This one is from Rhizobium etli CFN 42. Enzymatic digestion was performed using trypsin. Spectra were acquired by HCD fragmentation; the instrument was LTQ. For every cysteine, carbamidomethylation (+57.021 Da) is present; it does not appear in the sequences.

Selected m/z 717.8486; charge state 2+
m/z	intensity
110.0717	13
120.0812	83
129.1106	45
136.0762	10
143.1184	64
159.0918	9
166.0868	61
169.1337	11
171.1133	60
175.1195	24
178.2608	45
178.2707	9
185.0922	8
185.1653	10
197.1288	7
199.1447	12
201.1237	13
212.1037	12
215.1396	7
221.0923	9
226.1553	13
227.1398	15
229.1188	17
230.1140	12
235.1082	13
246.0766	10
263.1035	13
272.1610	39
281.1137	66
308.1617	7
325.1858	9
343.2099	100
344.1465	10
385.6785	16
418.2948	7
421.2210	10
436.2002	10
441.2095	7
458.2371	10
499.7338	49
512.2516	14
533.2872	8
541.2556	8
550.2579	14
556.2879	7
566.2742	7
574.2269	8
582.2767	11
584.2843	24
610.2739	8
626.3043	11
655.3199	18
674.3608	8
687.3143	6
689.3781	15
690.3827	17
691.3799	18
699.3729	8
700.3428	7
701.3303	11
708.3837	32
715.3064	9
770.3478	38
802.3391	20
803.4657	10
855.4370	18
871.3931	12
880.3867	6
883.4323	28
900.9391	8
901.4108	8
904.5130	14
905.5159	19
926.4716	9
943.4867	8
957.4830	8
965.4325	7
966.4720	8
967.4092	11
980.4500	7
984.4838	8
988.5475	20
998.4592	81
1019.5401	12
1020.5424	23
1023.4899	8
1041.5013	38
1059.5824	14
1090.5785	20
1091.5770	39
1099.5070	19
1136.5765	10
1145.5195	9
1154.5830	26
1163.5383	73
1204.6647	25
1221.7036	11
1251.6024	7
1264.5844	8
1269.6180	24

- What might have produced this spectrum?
  GLTPVSHYADLDF (99%)

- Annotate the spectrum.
  166.0868 is y1 | 281.1137 is y2 | 880.3867 is y7 | 967.4092 is y8 | 1163.5383 is y10 | 582.2767 is y10(2+) | 1264.5844 is y11 | 171.1133 is b2 | 272.1610 is b3 | 855.4370 is b8 | 926.4716 is b9 | 1041.5013 is b10 | 1154.5830 is b11 | 1269.6180 is b12 | 263.1035 is y2-18 | 1145.5195 is y10-18 | 674.3608 is b7-18 | 1023.4899 is b10-18 | 512.2516 is b10-18(2+) | 1136.5765 is b11-18 | 1251.6024 is b12-18 | 626.3043 is b12-18(2+) | 143.1184 is a2 | 344.1465 is int. DLD | 421.2210 is int. PVSH | 584.2843 is int. PVSHY | 655.3199 is int. PVSHYA | 110.0717 is Imm-H | 120.0812 is Imm-F | 136.0762 is Imm-Y

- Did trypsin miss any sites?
  Zero.